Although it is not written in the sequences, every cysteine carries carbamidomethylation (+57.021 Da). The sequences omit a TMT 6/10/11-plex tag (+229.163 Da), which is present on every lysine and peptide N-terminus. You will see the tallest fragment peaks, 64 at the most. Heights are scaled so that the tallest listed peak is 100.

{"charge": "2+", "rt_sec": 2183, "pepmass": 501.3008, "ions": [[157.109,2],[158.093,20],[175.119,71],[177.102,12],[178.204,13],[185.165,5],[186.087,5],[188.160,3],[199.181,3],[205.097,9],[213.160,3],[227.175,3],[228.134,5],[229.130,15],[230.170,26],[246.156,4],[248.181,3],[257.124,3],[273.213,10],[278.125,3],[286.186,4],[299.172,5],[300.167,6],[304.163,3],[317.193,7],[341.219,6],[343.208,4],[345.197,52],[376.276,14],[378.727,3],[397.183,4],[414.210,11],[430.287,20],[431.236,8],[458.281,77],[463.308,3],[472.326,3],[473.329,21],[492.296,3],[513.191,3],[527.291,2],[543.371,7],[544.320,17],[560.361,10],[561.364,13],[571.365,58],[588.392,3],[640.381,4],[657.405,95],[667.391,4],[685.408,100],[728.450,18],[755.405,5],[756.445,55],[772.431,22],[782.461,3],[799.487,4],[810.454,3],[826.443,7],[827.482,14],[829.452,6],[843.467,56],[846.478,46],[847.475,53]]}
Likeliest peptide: DIINAAR [99%]
Mods: only the fixed ones; Theoretical neutral mass: 1000.5868 Da; Intensity explained: 68%; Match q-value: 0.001; From protein: Selenocysteine lyase (Scly, Q9JLI6); Residues: 61-67; Organism: Mus musculus
Annotation: 685.41 -> b4, 657.41 -> y6, 458.28 -> b2, 175.12 -> y1, 571.37 -> b3, 756.45 -> b5, 345.20 -> b1, 230.17 -> intact tag, 430.29 -> a2, 158.09 -> y1-NH3, 728.45 -> a5, 544.32 -> y5, 229.13 -> y2-NH3, 827.48 -> b6, 414.21 -> y4-NH3, 431.24 -> y4, 317.19 -> y3, 543.37 -> a3, 300.17 -> y3-NH3, 341.22 -> int(IIN), 186.09 -> int(NA), 299.17 -> int(INA), 228.13 -> int(IN), 246.16 -> y2, 640.38 -> y6-NH3, 799.49 -> a6, 492.30 -> precursor-H2O 2+, 227.18 -> int(II), 257.12 -> int(NAA), 810.45 -> b6-NH3, 199.18 -> int(II-CO), 527.29 -> y5-NH3, 157.11 -> y1-H2O

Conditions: The sample was sourced from Mus musculus. Enzyme used for proteolysis: trypsin. Peptides were fragmented with HCD and the spectra were recorded on Orbitrap Fusion Lumos.